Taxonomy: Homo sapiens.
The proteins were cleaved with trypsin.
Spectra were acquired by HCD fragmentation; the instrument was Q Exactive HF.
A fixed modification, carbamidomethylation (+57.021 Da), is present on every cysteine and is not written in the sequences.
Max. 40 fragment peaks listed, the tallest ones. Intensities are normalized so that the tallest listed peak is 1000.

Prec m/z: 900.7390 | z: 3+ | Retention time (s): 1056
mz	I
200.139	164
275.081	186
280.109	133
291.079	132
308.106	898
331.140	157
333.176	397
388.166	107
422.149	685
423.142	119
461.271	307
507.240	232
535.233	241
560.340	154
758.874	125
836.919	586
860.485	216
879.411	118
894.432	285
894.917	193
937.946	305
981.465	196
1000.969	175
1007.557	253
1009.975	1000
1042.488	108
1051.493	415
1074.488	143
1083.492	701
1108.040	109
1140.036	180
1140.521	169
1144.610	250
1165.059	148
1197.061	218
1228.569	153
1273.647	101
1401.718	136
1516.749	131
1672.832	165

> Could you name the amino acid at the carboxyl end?
Lysine [K].

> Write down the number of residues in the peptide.
The peptide is 24 residues long.

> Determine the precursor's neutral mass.
Multiplying (m/z − 1.00728) by 3 gives a neutral mass of 2699.195 Da.

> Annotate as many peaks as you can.
y19++ 1009.975; b2 308.106; y20++ 1083.492; b3 422.149; y15++ 836.919; y20-CH4SO++ 1051.493; y3 333.176; y4 461.271; y17++ 937.946; y16++ 894.432; y9 1007.557; y10 1144.610; b4 535.233; a4 507.240; y22++ 1197.061; y8 860.485; y18++ 981.465; CN internal 275.081; y21++ 1140.036; y19-H2O++ 1000.969; y15 1672.832; y5 560.340; y22-CH4SO++ 1165.059; y20-H2O++ 1074.488; y12 1401.718; a2 280.109; y13 1516.749; y13++ 758.874; parent-CH4SO+++ 879.411; y21-CH4SO++ 1108.040; CNI internal 388.166; y11 1273.647

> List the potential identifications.
FCNIM[Oxidation]GSSN[Deamidated]GVDQEHFSNVVKGEK
Confidence: 99%

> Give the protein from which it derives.
Tropomodulin-3 (TMOD3, Q9NYL9), residues 149 to 172.